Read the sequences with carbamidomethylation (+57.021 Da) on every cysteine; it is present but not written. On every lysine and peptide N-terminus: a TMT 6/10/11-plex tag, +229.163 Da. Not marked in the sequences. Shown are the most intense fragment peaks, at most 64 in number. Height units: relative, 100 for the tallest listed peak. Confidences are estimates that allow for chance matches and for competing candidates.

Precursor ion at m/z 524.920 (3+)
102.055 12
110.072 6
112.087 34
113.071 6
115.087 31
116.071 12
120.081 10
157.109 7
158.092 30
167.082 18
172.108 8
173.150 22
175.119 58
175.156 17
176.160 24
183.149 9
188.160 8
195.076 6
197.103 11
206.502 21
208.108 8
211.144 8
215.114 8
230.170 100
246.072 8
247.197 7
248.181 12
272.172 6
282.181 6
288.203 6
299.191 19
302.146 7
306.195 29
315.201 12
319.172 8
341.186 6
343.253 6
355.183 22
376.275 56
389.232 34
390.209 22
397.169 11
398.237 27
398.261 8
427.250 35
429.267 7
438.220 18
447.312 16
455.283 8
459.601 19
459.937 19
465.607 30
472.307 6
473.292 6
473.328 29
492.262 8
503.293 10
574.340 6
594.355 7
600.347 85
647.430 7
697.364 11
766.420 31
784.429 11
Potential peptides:
* S[+79.9663]VGRPS[+79.9663]PLASGR | 99%
Mods: phosphorylation on S1 and phosphorylation on S6 | Theoretical neutral mass: 1571.7425 Da | Share of listed intensity explained: 44% | Backbone bonds with an ion: 7 of 11 | Protein: USP6 N-terminal-like protein (USP6NL, Q92738) | Residues: 391-402 | Taxon: Homo sapiens | Stretches of unproven order: V2-R4, P5-S6, S10-G11
Fragment ions: 175.119: y(1), 319.172: y(3), 390.209: y(4), 503.293: y(5), 600.347: y(6), 397.169: b(1), 355.183: b(4)++, 157.109: y(1)-H2O, 158.092: y(1)-NH3, 215.114: y(2)-NH3, 302.146: y(3)-NH3, 766.420: y(8)-H3PO4, 398.261: b(2)-H3PO4, 455.283: b(3)-H3PO4, 306.195: b(4)-H3PO4++, 438.220: b(6)-H3PO4++, 492.262: parent-H3PO4+++, 282.181: internal PLA, 112.087: immonium R-NH3, 230.170: cleaved tag

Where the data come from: Source species: Homo sapiens. The sample: strain: MCF-7; material: cells; mixed conditions: estrogen; estrogen plus rapamycin. Run on Q Exactive.